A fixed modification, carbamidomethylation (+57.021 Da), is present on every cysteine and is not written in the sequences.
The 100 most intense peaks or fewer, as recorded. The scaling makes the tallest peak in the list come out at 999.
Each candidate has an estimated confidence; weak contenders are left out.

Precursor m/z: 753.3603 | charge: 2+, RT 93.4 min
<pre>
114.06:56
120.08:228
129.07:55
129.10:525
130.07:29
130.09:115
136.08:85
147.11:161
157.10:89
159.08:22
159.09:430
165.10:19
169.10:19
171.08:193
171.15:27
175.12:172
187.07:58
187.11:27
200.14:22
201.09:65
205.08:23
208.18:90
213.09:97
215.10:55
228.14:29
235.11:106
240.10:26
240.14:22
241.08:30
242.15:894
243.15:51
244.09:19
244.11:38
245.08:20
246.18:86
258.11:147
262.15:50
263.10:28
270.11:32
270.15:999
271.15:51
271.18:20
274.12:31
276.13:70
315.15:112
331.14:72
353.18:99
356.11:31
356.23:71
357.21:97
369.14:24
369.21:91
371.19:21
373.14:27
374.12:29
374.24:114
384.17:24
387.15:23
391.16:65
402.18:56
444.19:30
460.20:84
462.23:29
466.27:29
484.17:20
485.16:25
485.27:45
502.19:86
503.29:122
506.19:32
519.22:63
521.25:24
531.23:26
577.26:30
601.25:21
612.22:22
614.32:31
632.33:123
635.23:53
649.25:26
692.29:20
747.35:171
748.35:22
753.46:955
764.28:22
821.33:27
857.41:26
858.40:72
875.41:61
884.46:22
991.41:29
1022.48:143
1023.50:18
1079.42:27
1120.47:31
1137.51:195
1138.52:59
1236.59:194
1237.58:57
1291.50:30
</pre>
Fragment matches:
b3 270.15
a3 242.15
y1-H2O 129.10
imm(F) 120.08
y9 1137.51
y10 1236.59
b2 171.08
y6 747.35
y1 147.11
int. EQ 258.11
y8 1022.48
y5 632.33
y4 503.29
y1-NH3 130.09
y3 374.24
int. DF-CO 235.11
y3-NH3 357.21
b4 369.21
int. GV 157.10
y2 246.18
y3-H2O 356.23
int. FQ 276.13
int. DFQ 391.16
y7 875.41
y9+i 1138.52
y10+i 1237.58
b1 114.06
int. VD 215.10
a3+i 243.15
b3+i 271.15
y4-H2O 485.27
y9-NH3 1120.47
y5-H2O 614.32
int. QV 228.14
int. DF 263.10
int. VD-CO 187.11
int. QDE 373.14
int. EQ-H2O 240.10
int. EEQ-H2O 369.14
int. EEQ 387.15
int. QV-CO 200.14
y6+i 748.35
int. GVVD 371.19
int. DE 245.08
Proposed sequence: (+42.01)-AGVVDFQDEEQVK (near certain)
Precursor mass error: +1.0 ppm; Explained intensity: 61%; Bond coverage: 12 of 12; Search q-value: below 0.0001; Precursor neutral mass: 1504.706 Da

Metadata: The sample was obtained from Felis catus. Experimental condition: material: brain tissue; health: healthy. Digest: trypsin. The fragmentation method was HCD, and the measurements were made on Q Exactive HF.